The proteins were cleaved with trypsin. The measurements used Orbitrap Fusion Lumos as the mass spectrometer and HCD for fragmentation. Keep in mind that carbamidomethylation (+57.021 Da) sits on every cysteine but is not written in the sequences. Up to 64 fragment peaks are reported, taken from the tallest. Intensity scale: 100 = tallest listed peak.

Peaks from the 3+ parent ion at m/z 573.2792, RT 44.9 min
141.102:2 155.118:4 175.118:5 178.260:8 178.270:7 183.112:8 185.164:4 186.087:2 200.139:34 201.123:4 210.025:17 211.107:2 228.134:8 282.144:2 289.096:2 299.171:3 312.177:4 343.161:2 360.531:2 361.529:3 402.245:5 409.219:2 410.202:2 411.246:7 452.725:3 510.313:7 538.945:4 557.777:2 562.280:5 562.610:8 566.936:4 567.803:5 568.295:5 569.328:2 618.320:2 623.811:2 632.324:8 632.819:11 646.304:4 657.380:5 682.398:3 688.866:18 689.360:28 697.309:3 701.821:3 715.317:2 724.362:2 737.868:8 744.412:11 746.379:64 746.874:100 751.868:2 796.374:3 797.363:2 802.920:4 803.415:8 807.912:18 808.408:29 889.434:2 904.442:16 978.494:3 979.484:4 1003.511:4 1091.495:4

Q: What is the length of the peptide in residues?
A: Residue count: 14.

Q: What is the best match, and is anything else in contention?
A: QGLQCQVCSFVVHR, 0.99

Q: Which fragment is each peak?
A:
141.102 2 n/a
155.118 4 n/a
175.118 5 y1
178.260 8 n/a
178.270 7 n/a
183.112 8 n/a
185.164 4 n/a
186.087 2 b2
200.139 34 n/a
201.123 4 n/a
210.025 17 n/a
211.107 2 n/a
228.134 8 n/a
282.144 2 b3-17
289.096 2 n/a
299.171 3 b3
312.177 4 y2
343.161 2 n/a
360.531 2 n/a
361.529 3 n/a
402.245 5 n/a
409.219 2 b4-18
410.202 2 b4-17
411.246 7 y3
452.725 3 y7^2+
510.313 7 y4
538.945 4 n/a
557.777 2 y9-17^2+
562.280 5 n/a
562.610 8 n/a
566.936 4 n/a
567.803 5 n/a
568.295 5 n/a
569.328 2 n/a
618.320 2 n/a
623.811 2 n/a
632.324 8 n/a
632.819 11 n/a
646.304 4 y10^2+
657.380 5 y5
682.398 3 n/a
688.866 18 n/a
689.360 28 n/a
697.309 3 b6-18
701.821 3 y11-17^2+
715.317 2 b6
724.362 2 n/a
737.868 8 n/a
744.412 11 y6
746.379 64 n/a
746.874 100 n/a
751.868 2 n/a
796.374 3 b7-18
797.363 2 b7-17
802.920 4 n/a
803.415 8 n/a
807.912 18 n/a
808.408 29 n/a
889.434 2 n/a
904.442 16 y7
978.494 3 n/a
979.484 4 n/a
1003.511 4 y8
1091.495 4 n/a

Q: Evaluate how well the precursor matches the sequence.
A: Taking 573.2802 as the calculated m/z, the error equals -1.8 ppm.

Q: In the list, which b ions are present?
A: b2, b3 and b6.

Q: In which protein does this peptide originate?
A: Protein kinase C (PRKCG, A0A0A0MVI8, Papio anubis), residues 62 to 75.

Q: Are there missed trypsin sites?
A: Missed cleavages: none.